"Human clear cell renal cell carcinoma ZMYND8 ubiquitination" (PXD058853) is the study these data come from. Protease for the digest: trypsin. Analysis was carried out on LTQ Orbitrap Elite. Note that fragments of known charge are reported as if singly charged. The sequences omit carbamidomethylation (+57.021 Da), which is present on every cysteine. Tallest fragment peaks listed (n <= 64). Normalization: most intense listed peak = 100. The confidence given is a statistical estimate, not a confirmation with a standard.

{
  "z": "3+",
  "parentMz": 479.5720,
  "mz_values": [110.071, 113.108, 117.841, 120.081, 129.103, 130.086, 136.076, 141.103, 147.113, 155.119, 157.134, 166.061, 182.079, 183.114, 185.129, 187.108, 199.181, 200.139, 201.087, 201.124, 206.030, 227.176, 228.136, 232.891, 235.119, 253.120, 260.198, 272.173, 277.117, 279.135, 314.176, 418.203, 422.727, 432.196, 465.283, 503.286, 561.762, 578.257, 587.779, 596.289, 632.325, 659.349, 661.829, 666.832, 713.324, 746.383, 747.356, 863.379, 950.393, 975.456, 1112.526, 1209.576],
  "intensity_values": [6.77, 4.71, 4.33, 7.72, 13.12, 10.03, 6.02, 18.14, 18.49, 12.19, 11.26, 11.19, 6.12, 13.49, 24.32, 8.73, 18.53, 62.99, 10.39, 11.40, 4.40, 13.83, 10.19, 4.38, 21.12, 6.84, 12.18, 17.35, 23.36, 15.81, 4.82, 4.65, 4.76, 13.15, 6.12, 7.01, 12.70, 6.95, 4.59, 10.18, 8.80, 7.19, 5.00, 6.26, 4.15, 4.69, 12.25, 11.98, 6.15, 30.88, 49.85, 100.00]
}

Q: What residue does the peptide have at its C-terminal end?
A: K = lysine.

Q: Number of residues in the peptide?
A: It has 12 residues.

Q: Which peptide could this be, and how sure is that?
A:
#1 NLPHDIDENELK [high, 99%]

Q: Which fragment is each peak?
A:
* 110.07 = imm H
* 129.10 = y1-H2O
* 130.09 = y1-NH3
* 147.11 = y1
* 200.14 = a2
* 228.14 = b2
* 235.12 = internal PH
* 260.20 = y2
* 503.29 = y4
* 578.26 = internal PHDID
* 596.29 = y10-H2O^2+
* 632.33 = y5
* 661.83 = y11^2+
* 747.36 = y6
* 975.46 = y8
* 1112.53 = y9
* 1209.58 = y10

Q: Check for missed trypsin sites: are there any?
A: Missed sites: 0.

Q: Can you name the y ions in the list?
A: y1, y2, y4, y5, y6, y8, y9, y10 and y11.